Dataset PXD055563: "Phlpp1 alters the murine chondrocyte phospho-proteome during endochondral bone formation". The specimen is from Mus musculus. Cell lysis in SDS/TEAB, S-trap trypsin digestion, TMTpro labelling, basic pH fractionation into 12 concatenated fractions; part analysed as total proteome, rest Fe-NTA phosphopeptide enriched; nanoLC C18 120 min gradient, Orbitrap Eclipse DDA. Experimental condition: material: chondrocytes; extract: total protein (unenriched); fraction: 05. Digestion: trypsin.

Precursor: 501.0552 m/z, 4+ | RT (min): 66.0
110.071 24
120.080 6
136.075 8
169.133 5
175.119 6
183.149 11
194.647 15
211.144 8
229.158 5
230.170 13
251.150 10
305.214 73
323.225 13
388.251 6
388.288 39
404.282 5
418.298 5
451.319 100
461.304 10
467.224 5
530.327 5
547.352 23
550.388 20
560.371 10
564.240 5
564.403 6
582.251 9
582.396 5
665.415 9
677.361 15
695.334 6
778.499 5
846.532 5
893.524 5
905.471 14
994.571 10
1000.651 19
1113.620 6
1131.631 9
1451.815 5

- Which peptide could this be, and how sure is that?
  1) NK[+304.2071]PILHTDLDVK[+304.2071] - 0.99

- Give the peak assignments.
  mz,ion
110.071,Imm-H
305.214,cleaved tag
451.319,y1
467.224,internal LHTD
530.327,b2-NH3
547.352,b2
550.388,y2
665.415,y3
677.361,internal PILHTD
778.499,y4
893.524,y5
994.571,y6
1113.620,y7-H2O
1131.631,y7
1451.815,b10